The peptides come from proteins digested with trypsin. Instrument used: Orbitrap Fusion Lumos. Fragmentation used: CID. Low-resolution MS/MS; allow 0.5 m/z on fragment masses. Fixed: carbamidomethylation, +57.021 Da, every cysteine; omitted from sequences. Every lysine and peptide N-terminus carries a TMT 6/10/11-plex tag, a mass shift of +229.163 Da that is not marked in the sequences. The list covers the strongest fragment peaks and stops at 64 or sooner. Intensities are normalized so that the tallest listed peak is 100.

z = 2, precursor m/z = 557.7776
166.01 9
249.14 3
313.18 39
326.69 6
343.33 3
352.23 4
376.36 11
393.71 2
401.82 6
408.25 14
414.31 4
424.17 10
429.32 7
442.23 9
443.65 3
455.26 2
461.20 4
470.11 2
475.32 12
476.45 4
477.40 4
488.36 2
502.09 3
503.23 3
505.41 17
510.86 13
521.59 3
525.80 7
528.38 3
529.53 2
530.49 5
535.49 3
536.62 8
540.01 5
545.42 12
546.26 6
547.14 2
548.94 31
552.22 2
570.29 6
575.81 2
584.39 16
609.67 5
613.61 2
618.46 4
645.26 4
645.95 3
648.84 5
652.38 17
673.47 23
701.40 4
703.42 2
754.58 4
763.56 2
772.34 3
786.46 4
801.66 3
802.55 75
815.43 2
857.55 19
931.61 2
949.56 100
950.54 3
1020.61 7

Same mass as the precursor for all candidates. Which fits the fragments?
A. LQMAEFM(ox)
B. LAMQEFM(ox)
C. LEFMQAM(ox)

Final answer: B, LAMQEFM(ox). Matched b and y ion counts: 8 for A, 12 for B and 4 for C.

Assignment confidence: high
Fragment annotation: 166.01 y1+, 313.18 y2+, 343.33 b1+, 414.31 b2+, 424.17 y3-H2O+, 442.23 y3+, 545.42 b3+, 546.26 b3+ isotope, 548.94 parent-H2O++, 552.22 y4-H2O+, 570.29 y4+, 673.47 b4+, 701.40 y5+, 772.34 y6+, 802.55 b5+, 931.61 b6-H2O+, 949.56 b6+, 950.54 b6+ isotope